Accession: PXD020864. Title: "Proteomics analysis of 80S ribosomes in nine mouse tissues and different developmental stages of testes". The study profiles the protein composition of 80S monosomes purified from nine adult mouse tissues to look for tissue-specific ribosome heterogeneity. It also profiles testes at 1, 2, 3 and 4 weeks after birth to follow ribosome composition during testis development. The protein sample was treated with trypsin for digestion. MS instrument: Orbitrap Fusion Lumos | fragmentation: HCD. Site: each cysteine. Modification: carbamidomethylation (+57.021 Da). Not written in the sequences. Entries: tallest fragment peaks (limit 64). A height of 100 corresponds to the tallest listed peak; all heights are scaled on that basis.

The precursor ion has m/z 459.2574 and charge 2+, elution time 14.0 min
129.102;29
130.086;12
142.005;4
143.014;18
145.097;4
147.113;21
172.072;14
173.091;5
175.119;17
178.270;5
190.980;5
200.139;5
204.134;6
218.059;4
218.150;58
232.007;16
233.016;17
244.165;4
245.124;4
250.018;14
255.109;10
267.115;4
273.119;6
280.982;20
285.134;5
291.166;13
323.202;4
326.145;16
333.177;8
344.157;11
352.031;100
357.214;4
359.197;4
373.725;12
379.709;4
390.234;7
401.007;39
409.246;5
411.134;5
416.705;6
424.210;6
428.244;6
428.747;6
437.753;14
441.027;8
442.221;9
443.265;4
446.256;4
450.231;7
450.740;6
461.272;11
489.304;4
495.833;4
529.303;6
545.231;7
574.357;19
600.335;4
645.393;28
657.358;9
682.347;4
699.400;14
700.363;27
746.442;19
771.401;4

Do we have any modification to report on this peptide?
Yes, the peptide has carbamylation on the N-terminus.

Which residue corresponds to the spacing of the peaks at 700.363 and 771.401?
The interval measures 71.038 and matches alanine (A), residue mass 71.037.

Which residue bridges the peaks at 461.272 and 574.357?
The difference is 113.085, which corresponds to leucine or isoleucine (L/I), residue mass 113.084.

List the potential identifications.
(carb)-GATAIKDAK
Assignment confidence: probable

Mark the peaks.
y1-H2O at 129.102, y1-NH3 at 130.086, y1 at 147.113, b2 at 172.072, y2-H2O at 200.139, y2 at 218.150, a3 at 245.124, b3-H2O at 255.109, b3 at 273.119, y6^2 at 323.202, b4-H2O at 326.145, y3 at 333.177, b4 at 344.157, int(IKD) at 357.214, y7^2 at 373.725, y8^2 at 409.246, y4-H2O at 443.265, parent-NH3^2 at 450.740, y4 at 461.272, y5 at 574.357, y6 at 645.393, b7-H2O at 682.347, b7 at 700.363, y7 at 746.442, b8 at 771.401

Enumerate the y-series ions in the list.
y1, y2, y3, y4, y5, y6, y7 and y8.